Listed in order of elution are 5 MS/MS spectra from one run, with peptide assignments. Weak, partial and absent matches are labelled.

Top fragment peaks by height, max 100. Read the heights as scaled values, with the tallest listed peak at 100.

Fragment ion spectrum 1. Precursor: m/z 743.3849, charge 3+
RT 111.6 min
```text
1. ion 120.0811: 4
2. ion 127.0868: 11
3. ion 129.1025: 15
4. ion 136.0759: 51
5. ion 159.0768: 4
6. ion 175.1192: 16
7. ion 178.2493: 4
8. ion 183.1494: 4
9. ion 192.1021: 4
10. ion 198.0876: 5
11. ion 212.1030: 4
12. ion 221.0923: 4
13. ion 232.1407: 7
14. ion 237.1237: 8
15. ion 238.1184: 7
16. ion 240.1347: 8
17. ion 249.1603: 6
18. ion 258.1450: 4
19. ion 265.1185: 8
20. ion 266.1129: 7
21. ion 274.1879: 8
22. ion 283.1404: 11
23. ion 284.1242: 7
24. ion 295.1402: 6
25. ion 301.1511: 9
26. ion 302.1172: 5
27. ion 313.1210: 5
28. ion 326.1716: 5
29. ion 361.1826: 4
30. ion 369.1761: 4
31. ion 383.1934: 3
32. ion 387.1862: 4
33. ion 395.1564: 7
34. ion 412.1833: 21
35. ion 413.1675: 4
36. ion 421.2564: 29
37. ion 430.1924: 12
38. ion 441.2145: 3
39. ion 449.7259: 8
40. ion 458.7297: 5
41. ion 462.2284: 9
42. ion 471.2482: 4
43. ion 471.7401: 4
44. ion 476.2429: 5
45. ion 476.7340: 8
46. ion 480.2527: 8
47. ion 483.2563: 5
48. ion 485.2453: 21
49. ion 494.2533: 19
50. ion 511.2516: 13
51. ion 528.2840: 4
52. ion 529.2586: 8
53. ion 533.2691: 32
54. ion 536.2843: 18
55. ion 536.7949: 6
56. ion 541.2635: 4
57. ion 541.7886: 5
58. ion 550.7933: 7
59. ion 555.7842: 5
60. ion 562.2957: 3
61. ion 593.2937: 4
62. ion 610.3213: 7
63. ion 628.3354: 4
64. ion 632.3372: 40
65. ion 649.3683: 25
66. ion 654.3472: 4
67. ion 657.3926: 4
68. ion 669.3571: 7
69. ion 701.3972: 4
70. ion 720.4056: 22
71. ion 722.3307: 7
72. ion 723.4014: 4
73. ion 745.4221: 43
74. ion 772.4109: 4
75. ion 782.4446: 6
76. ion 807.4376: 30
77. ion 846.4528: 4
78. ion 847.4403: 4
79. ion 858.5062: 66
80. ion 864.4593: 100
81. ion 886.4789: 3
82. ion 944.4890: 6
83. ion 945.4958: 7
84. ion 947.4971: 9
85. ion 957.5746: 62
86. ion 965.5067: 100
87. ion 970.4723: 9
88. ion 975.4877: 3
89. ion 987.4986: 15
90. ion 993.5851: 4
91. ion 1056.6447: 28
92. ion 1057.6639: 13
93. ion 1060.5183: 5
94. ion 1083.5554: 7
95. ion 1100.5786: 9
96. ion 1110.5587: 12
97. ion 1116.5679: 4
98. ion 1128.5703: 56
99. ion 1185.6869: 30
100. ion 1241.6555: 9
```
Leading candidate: KM[+15.9949]K[+43.0058]PLDGSALYTGSALDFVR (confidence 35%); else K[+43.0058]M[+15.9949]KPLDGSALYTGSALDFVR (confidence 35%); else KMK[+43.0058]P[+15.9949]LDGSALYTGSALDFVR (confidence 10%); else [+43.0058]-KM[+15.9949]KPLDGSALYTGSALDFVR (confidence 5%)
Same sequence; the site is what is uncertain.
Peak identities for the leading candidate: 175.1192 is y1 +R, 274.1879 is y2 +V, 421.2564 is y3 +F, 536.2843 is y4 +D, 649.3683 is y5 +L, 720.4056 is y6 +A, 807.4376 is y7 +S, 864.4593 is y8 +G, 965.5067 is y9 +T, 483.2563 is y9^2+, 1128.5703 is y10 +Y, 1241.6555 is y11 +L, 772.4109 is b6, 458.7297 is b8^2+ +GS, 987.4986 is b9 +A, 494.2533 is b9^2+, 1100.5786 is b10 +L, 550.7933 is b10^2+, 632.3372 is y5-NH3, 846.4528 is y8-H2O, 847.4403 is y8-NH3, 947.4971 is y9-H2O, 1110.5587 is y10-H2O, 555.7842 is y10-H2O^2+, 449.7259 is b8-H2O^2+, 970.4723 is b9-NH3, 485.2453 is b9-H2O^2+, 1083.5554 is b10-NH3, 541.7886 is b10-H2O^2+, 159.0768 is internal-SA, 237.1237 is internal-YT-CO, 265.1185 is internal-YT, 326.1716 is internal-PLD, 383.1934 is internal-PLDG, 387.1862 is internal-SALD, 541.2635 is internal-PLDGSA, 120.0811 is imm F, 136.0759 is imm Y

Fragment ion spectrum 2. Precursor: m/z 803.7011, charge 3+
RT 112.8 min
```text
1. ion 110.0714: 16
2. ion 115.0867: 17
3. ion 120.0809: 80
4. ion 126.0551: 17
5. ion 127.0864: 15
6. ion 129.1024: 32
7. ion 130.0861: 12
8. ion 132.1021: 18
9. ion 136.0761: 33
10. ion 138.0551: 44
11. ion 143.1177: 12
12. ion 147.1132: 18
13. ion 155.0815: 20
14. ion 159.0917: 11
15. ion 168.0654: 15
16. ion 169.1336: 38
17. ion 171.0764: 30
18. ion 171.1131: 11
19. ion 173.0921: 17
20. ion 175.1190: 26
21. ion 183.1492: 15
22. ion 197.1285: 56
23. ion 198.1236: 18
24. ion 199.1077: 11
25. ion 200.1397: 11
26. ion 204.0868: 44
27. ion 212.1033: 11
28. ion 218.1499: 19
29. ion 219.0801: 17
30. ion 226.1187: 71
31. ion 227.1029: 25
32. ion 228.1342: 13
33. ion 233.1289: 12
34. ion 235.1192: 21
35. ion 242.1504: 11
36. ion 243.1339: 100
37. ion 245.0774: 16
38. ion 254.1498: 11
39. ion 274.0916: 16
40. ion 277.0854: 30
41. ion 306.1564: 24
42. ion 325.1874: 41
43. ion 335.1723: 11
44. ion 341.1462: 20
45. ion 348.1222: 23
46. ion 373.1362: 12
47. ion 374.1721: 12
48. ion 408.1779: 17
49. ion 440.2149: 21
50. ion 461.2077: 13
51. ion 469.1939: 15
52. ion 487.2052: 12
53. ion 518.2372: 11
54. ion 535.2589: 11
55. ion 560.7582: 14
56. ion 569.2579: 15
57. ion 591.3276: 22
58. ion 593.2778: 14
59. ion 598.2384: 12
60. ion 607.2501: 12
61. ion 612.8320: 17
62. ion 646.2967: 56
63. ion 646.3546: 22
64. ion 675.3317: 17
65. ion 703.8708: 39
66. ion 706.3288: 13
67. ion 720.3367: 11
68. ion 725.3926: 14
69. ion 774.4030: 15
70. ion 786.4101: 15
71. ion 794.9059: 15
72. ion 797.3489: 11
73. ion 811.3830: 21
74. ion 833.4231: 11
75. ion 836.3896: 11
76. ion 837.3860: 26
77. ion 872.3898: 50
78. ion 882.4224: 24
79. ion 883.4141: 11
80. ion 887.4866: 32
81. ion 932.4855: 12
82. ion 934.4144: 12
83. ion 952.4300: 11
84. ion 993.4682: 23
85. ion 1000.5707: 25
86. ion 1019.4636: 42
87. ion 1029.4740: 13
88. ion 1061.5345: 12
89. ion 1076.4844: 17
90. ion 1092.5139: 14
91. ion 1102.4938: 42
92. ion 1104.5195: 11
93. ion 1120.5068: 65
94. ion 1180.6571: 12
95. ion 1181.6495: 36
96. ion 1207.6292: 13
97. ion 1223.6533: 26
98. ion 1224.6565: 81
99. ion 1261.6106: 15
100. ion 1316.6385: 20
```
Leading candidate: APHPDQPEFTPVQDELEAM[+15.9949]EL (confidence 90%)
PTMs: oxidation on M19
Mass error: -1.1 ppm
Peak identities: 132.1021 is y1 +L, 408.1779 is y3 +M[+15.9949]E, 306.1564 is b3 +APH, 518.2372 is b5 +PD, 646.2967 is b6 +Q, 872.3898 is b8 +PE, 1019.4636 is b9 +F, 1120.5068 is b10 +T, 560.7582 is b10^2+, 1316.6385 is b12 +PV, 243.1339 is y2-H2O, 461.2077 is y4-H2O, 1029.4740 is y9-CH4SO, 1102.4938 is b10-H2O, 1092.5139 is a10, 325.1874 is internal-PVQ, 341.1462 is internal-PDQ, 348.1222 is internal-EAM[+15.9949], 373.1362 is internal-QDE, 374.1721 is internal-PEF, 440.2149 is internal-PVQD, 487.2052 is internal-DELE, 569.2579 is internal-PVQDE, 110.0714 is imm H, 120.0809 is imm F

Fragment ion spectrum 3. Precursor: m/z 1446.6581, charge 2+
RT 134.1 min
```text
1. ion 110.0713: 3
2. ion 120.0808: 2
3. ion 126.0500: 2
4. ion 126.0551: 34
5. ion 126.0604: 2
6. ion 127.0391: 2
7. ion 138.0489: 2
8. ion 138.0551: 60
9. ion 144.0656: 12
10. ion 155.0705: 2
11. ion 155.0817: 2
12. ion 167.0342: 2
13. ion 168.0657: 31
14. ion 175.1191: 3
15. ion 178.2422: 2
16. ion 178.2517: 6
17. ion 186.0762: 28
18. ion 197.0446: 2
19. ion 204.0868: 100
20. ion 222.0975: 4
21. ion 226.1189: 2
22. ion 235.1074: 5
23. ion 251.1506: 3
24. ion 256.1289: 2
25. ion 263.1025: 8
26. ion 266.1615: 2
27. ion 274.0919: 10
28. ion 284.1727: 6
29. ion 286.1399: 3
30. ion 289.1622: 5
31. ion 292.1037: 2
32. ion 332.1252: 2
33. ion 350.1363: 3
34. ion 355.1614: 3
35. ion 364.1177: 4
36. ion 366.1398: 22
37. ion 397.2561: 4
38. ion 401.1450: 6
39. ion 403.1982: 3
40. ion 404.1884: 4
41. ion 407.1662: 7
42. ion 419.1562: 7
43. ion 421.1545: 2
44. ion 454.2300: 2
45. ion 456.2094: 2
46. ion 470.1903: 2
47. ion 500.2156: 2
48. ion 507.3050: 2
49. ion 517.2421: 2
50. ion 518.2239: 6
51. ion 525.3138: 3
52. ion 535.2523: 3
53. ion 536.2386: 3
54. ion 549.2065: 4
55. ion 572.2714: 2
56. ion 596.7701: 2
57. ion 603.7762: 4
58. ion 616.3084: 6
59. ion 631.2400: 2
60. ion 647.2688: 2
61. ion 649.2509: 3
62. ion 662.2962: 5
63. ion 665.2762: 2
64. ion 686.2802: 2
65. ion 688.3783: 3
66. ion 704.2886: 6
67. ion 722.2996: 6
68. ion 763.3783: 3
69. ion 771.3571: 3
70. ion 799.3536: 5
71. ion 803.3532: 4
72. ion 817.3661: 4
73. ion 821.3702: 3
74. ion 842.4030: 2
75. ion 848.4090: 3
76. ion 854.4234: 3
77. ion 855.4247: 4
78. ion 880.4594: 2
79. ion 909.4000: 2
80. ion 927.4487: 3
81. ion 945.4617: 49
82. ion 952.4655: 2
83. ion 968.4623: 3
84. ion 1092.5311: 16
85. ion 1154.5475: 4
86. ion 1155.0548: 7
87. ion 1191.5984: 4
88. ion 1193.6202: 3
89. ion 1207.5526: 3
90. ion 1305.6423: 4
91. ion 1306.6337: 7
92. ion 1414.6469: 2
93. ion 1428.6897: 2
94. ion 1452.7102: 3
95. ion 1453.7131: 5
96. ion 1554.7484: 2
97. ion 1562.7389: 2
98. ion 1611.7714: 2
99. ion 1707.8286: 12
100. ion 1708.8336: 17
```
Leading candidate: DFSSVEGVSM[+15.9949]EPGTFNVFPC[+57.0215]YQLHK at M+1 (confidence 98%)
PTMs: oxidation on M10 and carbamidomethylation on C20
Peak identities: 284.1727 is y2 +HK, 397.2561 is y3 +L, 525.3138 is y4 +Q, 688.3783 is y5 +Y, 848.4090 is y6 +C[+57.0215], 945.4617 is y7 +P, 1092.5311 is y8 +F, 1191.5984 is y9 +V, 1305.6423 is y10 +N, 1452.7102 is y11 +F, 1707.8286 is y14 +PGT, 854.4234 is y14^2+, 263.1025 is b2 +DF, 350.1363 is b3 +S, 536.2386 is b5 +SV, 665.2762 is b6 +E, 722.2996 is b7 +G, 821.3702 is b8 +V, 266.1615 is y2-H2O, 507.3050 is y4-H2O, 332.1252 is b3-H2O, 419.1562 is b4-H2O, 518.2239 is b5-H2O, 647.2688 is b6-H2O, 704.2886 is b7-H2O, 803.3532 is b8-H2O, 235.1074 is a2, 256.1289 is internal-PGT, 286.1399 is internal-VEG, 364.1177 is internal-SM[+15.9949]E, 403.1982 is internal-PGTF, 421.1545 is internal-PC[+57.0215]Y, 517.2421 is internal-PGTFN, 616.3084 is internal-PGTFNV, 662.2962 is internal-PC[+57.0215]YQL, 799.3536 is internal-PC[+57.0215]YQLH, 110.0713 is imm H, 120.0808 is imm F, 1453.7131 is y11 13C, 1708.8336 is y14 13C

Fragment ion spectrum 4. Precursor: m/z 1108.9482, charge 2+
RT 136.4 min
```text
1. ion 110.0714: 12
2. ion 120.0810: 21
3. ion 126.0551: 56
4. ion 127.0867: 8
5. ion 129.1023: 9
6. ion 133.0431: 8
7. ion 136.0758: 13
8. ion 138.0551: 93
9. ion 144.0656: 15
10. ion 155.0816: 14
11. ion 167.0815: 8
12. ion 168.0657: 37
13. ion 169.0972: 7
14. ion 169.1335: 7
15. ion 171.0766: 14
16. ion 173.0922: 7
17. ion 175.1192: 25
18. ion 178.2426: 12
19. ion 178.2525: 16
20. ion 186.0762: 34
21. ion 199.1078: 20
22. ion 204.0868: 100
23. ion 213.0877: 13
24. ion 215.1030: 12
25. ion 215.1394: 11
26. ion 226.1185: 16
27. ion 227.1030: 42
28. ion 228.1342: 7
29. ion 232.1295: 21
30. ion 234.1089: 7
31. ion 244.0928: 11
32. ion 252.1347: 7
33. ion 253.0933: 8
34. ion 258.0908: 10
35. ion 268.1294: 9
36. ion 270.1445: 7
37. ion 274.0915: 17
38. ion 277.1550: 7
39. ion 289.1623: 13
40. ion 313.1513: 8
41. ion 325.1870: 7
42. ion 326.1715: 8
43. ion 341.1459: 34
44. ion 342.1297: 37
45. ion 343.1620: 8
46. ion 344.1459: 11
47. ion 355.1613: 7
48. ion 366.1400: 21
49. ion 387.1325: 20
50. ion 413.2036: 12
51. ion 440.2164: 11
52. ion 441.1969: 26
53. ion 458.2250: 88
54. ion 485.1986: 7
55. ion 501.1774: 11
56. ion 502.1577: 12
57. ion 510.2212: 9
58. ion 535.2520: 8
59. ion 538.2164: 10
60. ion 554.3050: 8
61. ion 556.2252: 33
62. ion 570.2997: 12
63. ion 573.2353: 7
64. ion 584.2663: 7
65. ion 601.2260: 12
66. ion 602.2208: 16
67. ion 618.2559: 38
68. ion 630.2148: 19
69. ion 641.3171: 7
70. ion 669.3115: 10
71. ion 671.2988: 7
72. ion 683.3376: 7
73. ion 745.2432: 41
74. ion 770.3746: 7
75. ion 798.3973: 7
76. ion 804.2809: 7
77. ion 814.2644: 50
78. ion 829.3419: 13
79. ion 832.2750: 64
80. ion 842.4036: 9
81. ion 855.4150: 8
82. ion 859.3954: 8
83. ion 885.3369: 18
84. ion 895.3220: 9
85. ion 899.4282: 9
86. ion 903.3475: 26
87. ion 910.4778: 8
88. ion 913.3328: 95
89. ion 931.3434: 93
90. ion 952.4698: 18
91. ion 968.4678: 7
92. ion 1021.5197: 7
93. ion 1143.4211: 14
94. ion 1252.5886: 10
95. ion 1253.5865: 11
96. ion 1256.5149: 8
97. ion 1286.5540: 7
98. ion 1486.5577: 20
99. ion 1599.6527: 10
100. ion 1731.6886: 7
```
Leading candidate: DDFDHDSVPDIDDIC[+57.0215]PENV (confidence 99%)
PTMs: carbamidomethylation on C15
Mass error: -1.5 ppm
Peak identities: 232.1295 is y2 +NV, 458.2250 is y4 +PE, 618.2559 is y5 +C[+57.0215], 1286.5540 is y11, 630.2148 is b5, 745.2432 is b6 +D, 832.2750 is b7 +S, 931.3434 is b8 +V, 1143.4211 is b10 +PD, 1256.5149 is b11 +I, 1486.5577 is b13 +DD, 1599.6527 is b14 +I, 215.1030 is y2-NH3, 343.1620 is y3-H2O, 344.1459 is y3-NH3, 440.2164 is y4-H2O, 441.1969 is y4-NH3, 601.2260 is y5-NH3, 829.3419 is y7-NH3, 814.2644 is b7-H2O, 913.3328 is b8-H2O, 602.2208 is a5, 804.2809 is a7, 903.3475 is a8, 326.1715 is internal-PDI, 341.1459 is internal-PEN, 387.1325 is internal-C[+57.0215]PE, 501.1774 is internal-C[+57.0215]PEN, 556.2252 is internal-PDIDD, 669.3115 is internal-PDIDDI, 110.0714 is imm H, 120.0810 is imm F, 133.0431 is imm C(cam)

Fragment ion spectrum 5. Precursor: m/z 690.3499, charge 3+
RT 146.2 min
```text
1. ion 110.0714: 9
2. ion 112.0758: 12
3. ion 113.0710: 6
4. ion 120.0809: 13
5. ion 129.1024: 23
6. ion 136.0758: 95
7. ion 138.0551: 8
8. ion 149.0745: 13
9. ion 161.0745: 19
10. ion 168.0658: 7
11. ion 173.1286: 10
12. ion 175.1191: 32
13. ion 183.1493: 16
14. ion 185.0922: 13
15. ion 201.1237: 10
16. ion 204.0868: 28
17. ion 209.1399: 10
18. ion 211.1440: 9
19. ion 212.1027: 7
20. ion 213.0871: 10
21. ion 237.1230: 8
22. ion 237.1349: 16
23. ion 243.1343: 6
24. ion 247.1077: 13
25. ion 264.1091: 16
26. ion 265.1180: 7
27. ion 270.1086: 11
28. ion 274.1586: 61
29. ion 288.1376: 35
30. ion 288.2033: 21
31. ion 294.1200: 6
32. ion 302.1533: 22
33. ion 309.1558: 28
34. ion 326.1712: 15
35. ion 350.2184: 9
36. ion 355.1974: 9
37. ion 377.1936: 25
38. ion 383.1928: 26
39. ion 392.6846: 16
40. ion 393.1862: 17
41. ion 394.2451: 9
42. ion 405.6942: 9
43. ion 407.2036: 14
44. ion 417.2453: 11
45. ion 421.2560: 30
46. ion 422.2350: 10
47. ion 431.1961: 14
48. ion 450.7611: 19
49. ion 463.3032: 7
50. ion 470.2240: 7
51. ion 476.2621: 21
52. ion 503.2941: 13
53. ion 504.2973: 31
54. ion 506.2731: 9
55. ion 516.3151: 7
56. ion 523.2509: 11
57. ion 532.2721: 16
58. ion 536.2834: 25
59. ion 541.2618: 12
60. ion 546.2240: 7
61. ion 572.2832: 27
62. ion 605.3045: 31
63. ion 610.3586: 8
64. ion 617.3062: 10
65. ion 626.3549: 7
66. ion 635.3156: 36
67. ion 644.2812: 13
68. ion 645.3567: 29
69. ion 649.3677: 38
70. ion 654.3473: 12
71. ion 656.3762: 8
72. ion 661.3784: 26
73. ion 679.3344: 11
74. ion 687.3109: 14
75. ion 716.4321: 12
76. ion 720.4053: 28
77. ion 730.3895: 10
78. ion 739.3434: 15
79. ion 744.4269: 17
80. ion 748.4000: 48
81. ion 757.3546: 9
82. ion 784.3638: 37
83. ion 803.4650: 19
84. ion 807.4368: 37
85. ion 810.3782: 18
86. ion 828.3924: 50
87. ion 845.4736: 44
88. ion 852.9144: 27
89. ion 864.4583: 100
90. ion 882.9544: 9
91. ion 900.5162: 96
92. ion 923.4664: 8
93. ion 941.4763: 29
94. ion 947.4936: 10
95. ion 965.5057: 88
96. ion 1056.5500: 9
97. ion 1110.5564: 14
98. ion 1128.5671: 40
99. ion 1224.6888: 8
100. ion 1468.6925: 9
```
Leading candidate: MK[+27.9949]PLDGSALYTGSALDFVR (confidence 60%); else [+27.9949]-MKPLDGSALYTGSALDFVR (confidence 25%)
Same sequence; the site is what is uncertain.
Peak identities for the leading candidate: 175.1191 is y1 +R, 421.2560 is y3 +FV, 536.2834 is y4 +D, 649.3677 is y5 +L, 720.4053 is y6 +A, 807.4368 is y7 +S, 864.4583 is y8 +G, 965.5057 is y9 +T, 1128.5671 is y10 +Y, 288.1376 is b2 +MK[+27.9949], 757.3546 is b7, 828.3924 is b8 +A, 941.4763 is b9 +L, 947.4936 is y9-H2O, 1110.5564 is y10-H2O, 739.3434 is b7-H2O, 810.3782 is b8-H2O, 405.6942 is b8-H2O^2+, 923.4664 is b9-H2O, 326.1712 is internal-PLD, 383.1928 is internal-PLDG, 470.2240 is internal-PLDGS, 541.2618 is internal-PLDGSA, 120.0809 is imm F, 136.0758 is imm Y

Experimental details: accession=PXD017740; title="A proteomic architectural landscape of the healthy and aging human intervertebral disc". The sample is from Homo sapiens. Spatial proteomics of human lumbar intervertebral discs from a young and an aged cadaver, sampling 11 locations (outer and inner annulus fibrosus, nucleus pulposus and transition zone) across three disc levels to build a reference proteome and describe age-related changes. Recorded for this sample: material: intervertebral disc; extract: 4M guanidine hydrochloride extract, tryptic peptides; fraction: high pH reversed-phase fraction 2. Proteins were digested with trypsin. Instrument used: Orbitrap Fusion Lumos. Fragmentation used: HCD.